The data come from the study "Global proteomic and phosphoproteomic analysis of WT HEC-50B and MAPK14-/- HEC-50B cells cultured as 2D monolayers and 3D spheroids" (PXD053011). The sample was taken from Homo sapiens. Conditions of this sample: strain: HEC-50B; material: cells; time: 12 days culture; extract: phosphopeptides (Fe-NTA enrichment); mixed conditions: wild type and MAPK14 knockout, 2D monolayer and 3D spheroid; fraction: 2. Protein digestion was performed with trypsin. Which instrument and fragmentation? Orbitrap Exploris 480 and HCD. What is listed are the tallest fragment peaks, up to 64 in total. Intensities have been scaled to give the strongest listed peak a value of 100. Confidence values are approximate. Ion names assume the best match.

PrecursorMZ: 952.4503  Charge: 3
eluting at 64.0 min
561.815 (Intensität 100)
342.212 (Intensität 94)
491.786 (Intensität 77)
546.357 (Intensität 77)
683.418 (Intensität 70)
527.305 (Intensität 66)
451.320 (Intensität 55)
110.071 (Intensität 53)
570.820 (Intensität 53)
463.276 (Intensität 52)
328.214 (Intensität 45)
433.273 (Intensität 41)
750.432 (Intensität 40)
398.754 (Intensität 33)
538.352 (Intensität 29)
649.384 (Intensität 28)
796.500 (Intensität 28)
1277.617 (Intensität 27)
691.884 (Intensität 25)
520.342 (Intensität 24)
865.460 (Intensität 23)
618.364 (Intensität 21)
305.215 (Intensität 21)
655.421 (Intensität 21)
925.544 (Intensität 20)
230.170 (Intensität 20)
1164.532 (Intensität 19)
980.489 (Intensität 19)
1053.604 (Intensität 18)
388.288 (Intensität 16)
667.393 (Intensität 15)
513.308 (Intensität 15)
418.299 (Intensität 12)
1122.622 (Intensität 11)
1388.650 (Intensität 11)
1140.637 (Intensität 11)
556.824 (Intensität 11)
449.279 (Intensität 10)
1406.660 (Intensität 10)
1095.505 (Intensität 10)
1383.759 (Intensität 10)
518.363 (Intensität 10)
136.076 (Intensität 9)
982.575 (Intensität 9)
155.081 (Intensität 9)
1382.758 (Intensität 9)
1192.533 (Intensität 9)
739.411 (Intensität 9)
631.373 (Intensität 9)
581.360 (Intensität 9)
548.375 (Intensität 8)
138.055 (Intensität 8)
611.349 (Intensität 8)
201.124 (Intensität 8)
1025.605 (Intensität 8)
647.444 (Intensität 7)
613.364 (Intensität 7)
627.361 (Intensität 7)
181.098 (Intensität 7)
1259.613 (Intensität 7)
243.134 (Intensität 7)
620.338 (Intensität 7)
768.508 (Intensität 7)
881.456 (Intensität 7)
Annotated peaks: 451.32 = y1; 538.35 = y2; 667.39 = y3; 433.27 = b1; 546.36 = b2; 683.42 = b3; 342.21 = b3++; 796.50 = b4; 398.75 = b4++; 925.54 = b5; 463.28 = b5++; 491.79 = b6++; 1053.60 = b7; 527.31 = b7++; 1140.64 = b8; 570.82 = b8++; 627.36 = b9++; 1382.76 = b10; 691.88 = b10++; 520.34 = y2-H2O; 649.38 = y3-H2O; 750.43 = y4-H3PO4; 865.46 = y5-H3PO4; 980.49 = y6-H3PO4; 1095.51 = y7-H3PO4; 1122.62 = b8-H2O; 561.82 = b8-H2O++; 518.36 = a2; 655.42 = a3; 768.51 = a4; 1025.61 = a7; 201.12 = internal-SL; 243.13 = internal-LE; 110.07 = H immonium; 305.22 = whole tag; 1383.76 = b10 isotope
Call: [TMTpro]-QLHLEGASLELS[Phospho]DDDT[Phospho]ESK[TMTpro], probability 98%
Modifications: a TMTpro tag on the N-terminus, phosphorylation on S12, phosphorylation on T16 and a TMTpro tag on K19; Theoretical neutral mass: 2854.3172 Da; Intensity explained: 77%; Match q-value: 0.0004